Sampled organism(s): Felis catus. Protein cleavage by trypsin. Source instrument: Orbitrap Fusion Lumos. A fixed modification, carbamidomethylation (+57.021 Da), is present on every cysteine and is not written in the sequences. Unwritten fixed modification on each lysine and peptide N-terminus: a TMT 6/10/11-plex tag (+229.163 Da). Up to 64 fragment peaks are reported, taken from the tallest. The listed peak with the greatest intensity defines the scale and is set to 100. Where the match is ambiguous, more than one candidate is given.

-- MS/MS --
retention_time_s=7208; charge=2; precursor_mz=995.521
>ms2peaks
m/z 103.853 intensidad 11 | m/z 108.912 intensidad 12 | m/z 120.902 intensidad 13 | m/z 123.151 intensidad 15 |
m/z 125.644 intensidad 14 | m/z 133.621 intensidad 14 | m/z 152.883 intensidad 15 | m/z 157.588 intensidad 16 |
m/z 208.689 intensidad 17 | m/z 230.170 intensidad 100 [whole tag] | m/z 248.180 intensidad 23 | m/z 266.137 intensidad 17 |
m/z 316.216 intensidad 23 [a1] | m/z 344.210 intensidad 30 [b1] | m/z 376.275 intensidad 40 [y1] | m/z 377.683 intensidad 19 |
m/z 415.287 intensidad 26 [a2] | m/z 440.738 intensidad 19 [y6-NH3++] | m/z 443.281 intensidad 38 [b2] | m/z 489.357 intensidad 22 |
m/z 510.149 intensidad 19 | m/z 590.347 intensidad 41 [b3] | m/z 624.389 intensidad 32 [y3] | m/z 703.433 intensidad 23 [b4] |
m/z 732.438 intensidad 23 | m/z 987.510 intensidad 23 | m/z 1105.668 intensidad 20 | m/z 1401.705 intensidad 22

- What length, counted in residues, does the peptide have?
  Peptide length = 13 residues.

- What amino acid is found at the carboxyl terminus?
  K, lysine.

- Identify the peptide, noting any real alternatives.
  NVFIECTGTDFTK - firm

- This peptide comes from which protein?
  Phenylalanine--tRNA ligase beta subunit (FARSB, A0ABI7ZA70), residues 250 to 262.

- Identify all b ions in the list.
  b1, b2, b3 and b4.

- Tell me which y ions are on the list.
  y1 and y3.